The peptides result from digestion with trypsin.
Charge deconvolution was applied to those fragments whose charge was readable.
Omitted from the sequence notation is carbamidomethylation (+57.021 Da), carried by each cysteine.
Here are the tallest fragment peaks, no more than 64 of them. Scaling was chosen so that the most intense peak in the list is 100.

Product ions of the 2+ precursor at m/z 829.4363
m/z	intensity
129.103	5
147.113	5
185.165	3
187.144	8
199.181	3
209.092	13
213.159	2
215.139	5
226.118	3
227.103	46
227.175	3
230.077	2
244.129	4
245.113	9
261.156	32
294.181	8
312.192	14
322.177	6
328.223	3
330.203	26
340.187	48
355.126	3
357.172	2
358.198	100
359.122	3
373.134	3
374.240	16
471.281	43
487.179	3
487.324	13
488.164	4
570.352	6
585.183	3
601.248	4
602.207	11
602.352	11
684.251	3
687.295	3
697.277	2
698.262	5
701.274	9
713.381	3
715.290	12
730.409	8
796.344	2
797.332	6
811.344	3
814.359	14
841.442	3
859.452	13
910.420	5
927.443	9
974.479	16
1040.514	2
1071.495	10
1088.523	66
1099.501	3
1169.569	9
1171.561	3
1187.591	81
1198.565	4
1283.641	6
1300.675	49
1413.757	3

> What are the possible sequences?
(ac)-TTIIVNDEQDLINK
How sure: 99%

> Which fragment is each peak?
{"147.113": "y1+", "261.156": "y2+", "374.240": "y3+", "487.324": "y4+", "602.352": "y5+", "730.409": "y6+", "859.452": "y7+", "974.479": "y8+", "1088.523": "y9+", "1187.591": "y10+", "1300.675": "y11+", "1413.757": "y12+", "245.113": "b2+", "358.198": "b3+", "471.281": "b4+", "570.352": "b5+", "129.103": "y1-H2O+", "244.129": "y2-NH3+", "713.381": "y6-NH3+", "841.442": "y7-H2O+", "1071.495": "y9-NH3+", "1283.641": "y11-NH3+", "227.103": "b2-H2O+", "340.187": "b3-H2O+", "330.203": "a3+", "185.165": "int. IV-CO", "187.144": "int. TI-CO", "199.181": "int. II-CO", "213.159": "int. IV", "215.139": "int. TI", "227.175": "int. II", "230.077": "int. ND", "328.223": "int. TII", "355.126": "int. DEQ-H2O", "359.122": "int. NDE", "373.134": "int. DEQ", "487.179": "int. NDEQ", "488.164": "int. DEQD"}

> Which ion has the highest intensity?
m/z 358.198 is b3+: the first 3 residues (TTI), charge 1+.

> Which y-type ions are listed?
y1, y2, y3, y4, y5, y6, y7, y8, y9, y10, y11 and y12.

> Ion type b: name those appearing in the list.
b2, b3, b4 and b5.

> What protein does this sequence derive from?
6-phosphogluconolactonase (LOC113503107, A0A7E5WIW6, Trichoplusia ni), residues 2 to 15.